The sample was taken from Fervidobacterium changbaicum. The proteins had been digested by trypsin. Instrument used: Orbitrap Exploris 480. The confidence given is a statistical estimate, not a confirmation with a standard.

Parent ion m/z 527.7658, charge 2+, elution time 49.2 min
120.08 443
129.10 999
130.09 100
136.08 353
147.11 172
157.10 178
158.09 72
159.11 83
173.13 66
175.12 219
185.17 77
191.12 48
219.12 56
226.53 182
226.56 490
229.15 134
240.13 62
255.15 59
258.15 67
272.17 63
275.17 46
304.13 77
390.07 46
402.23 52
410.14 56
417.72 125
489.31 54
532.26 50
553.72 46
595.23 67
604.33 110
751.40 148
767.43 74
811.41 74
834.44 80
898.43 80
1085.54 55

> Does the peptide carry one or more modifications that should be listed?
Yes; oxidation on M3.

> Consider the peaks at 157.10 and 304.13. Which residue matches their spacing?
Gap of 147.03 observed, consistent with residue mass 147.04 for methionine (M) with oxidation.

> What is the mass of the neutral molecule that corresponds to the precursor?
1053.517 Da [(m/z − 1.00728) × 2].

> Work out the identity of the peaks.
147.11 is y1, 275.17 is y2, 489.31 is y4, 604.33 is y5, 751.40 is y6, 898.43 is y7, 157.10 is b2, 304.13 is b3, 130.09 is y1-NH3, 258.15 is y2-NH3, 834.44 is y7-CH4SO, 240.13 is b3-CH4SO, 129.10 is a2, 410.14 is internal M[Oxidation]FD, 120.08 is imm(F)

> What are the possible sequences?
GVM[Oxidation]FDITQK [0.99]

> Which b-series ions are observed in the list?
b2 and b3.

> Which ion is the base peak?
m/z 129.10 is labelled a2, which refers to the first 2 residues (GV), charge 1+, minus CO.

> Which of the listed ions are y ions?
y1, y2, y4, y5, y6 and y7.